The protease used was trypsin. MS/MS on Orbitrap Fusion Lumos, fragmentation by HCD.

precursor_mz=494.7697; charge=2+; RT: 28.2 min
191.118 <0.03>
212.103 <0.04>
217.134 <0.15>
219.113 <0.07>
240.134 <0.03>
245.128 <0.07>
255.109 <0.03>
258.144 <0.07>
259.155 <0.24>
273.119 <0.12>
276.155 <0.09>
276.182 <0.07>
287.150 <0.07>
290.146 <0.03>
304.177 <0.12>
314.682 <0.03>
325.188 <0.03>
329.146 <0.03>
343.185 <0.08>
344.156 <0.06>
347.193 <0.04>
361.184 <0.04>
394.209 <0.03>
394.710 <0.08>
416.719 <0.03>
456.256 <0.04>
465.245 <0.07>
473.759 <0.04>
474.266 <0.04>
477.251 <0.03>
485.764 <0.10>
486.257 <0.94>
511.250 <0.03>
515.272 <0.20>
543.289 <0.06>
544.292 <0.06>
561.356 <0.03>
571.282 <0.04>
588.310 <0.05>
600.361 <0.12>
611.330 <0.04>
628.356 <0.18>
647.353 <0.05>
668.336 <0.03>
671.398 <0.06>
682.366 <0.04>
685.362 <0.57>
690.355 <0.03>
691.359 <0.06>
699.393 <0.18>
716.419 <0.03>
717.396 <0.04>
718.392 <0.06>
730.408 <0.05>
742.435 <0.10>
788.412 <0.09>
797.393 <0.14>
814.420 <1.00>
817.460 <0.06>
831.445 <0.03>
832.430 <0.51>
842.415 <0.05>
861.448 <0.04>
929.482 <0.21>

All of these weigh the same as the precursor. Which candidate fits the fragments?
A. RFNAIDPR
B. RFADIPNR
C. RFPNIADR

(C)

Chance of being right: 99%
What each peak is: 290.146 = y2 | 361.184 = y3 | 474.266 = y4 | 588.310 = y5 | 685.362 = y6 | 343.185 = y6(2+) | 832.430 = y7 | 416.719 = y7(2+) | 304.177 = b2 | 515.272 = b4 | 628.356 = b5 | 314.682 = b5(2+) | 699.393 = b6 | 814.420 = b7 | 273.119 = y2-17 | 344.156 = y3-17 | 456.256 = y4-18 | 571.282 = y5-17 | 668.336 = y6-17 | 287.150 = b2-17 | 611.330 = b5-17 | 682.366 = b6-17 | 797.393 = b7-17 | 276.182 = a2 | 600.361 = a5 | 671.398 = a6 | 485.764 = precursor-18(2+) | 486.257 = precursor-17(2+) | 212.103 = PN internal | 217.134 = FP-28 internal | 245.128 = FP internal | 325.188 = PNI internal | 511.250 = PNIAD internal